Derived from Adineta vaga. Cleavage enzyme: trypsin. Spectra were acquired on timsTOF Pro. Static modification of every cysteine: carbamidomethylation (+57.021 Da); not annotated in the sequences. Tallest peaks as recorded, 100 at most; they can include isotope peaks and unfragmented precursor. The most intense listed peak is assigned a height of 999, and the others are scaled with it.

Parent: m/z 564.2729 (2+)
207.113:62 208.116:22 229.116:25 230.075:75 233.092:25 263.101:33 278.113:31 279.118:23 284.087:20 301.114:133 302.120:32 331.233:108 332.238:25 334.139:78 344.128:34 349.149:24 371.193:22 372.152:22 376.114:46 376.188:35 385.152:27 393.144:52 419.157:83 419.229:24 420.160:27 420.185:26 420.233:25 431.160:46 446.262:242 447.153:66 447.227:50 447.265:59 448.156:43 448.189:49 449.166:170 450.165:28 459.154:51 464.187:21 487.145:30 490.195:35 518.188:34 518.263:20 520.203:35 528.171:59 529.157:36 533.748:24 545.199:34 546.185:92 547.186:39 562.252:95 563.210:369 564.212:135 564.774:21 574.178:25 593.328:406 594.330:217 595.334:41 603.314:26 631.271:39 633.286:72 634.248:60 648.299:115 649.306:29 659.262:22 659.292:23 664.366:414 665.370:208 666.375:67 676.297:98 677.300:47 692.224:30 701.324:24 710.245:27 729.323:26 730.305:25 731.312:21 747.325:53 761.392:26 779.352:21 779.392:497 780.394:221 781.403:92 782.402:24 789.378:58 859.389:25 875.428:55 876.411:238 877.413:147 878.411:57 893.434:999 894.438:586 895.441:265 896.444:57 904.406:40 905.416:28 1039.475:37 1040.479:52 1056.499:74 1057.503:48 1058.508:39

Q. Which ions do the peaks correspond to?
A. y3 +IAK at 331.23 | y4 +D at 446.26 | y5 +F at 593.33 | y6 +A at 664.37 | y7 +D at 779.39 | y8 +N at 893.43 | y9 +Y at 1056.50 | b3 +AYN at 349.15 | y8-H2O at 875.43 | y8-NH3 at 876.41 | y9-NH3 at 1039.48 | b4-NH3 at 447.15 | b5-NH3 at 518.19 | a2 at 207.11 | int DI at 229.12 | int ND at 230.08 | int FD at 263.10 | int YN at 278.11 | int NDA at 301.11 | int DAF at 334.14 | int FDI at 376.19 | int DAFD at 449.17 | a2 iso1 at 208.12 | int NDA iso1 at 302.12 | y3 iso1 at 332.24 | y4 iso1 at 447.27 | int DAFD iso1 at 450.17 | y5 iso1 at 594.33 | y5 iso2 at 595.33 | y6 iso1 at 665.37 | y6 iso2 at 666.38 | y7 iso1 at 780.39 | y7 iso2 at 781.40 | y7 iso3 at 782.40 | y8-NH3 iso1 at 877.41 | y8-NH3 iso2 at 878.41 | y8 iso1 at 894.44 | y8 iso2 at 895.44 | y8 iso3 at 896.44 | y9 iso1 at 1057.50 | y9 iso2 at 1058.51

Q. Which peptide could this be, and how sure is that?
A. AYNDAFDIAK
Est. probability: 99%
Also possible: none

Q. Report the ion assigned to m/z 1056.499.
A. It is y9 at m/z 1056.499: the last 9 residues (YNDAFDIAK), charge 1+.

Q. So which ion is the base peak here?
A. You are looking at y8 at m/z 893.434, which corresponds to the last 8 residues (NDAFDIAK), charge 1+.

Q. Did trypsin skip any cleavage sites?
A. Zero.

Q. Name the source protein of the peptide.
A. 14-3-3 domain-containing protein (XAT740_LOCUS57134, A0A816FJQ5, Adineta ricciae), residues 149 to 158 (shared; other genes: 4).